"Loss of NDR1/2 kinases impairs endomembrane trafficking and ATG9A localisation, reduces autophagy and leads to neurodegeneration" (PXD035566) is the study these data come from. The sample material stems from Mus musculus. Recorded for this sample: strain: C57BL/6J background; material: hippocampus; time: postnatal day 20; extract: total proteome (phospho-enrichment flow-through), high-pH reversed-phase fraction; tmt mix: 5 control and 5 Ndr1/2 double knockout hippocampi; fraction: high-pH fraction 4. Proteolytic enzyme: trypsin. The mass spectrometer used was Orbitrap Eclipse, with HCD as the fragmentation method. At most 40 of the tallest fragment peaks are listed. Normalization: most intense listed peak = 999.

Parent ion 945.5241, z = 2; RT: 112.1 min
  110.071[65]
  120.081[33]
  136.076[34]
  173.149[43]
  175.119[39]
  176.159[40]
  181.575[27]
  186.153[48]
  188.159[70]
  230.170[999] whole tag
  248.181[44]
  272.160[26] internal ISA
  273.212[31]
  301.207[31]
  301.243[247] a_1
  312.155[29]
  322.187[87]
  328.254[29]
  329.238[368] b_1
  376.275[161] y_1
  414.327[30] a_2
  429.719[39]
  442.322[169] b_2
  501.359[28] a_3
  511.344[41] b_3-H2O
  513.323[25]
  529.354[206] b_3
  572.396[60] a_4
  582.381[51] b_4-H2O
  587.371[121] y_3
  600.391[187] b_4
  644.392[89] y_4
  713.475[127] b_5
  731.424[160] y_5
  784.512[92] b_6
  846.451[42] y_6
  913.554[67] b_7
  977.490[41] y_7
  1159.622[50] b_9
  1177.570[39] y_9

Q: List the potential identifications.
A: [+229.1629]-VISALAEMDSGPNK[+229.1629]
Confidence: very high, 99%

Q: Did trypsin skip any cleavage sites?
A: Missed cleavages: none.

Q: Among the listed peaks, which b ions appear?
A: b1, b2, b3, b4, b5, b6, b7 and b9.

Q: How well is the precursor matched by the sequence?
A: Referenced to the computed m/z of 945.5240, the error is +0.1 ppm.

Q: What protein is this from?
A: Kinesin-like protein KIF1A (Kif1a, P33173), residues 281 to 294.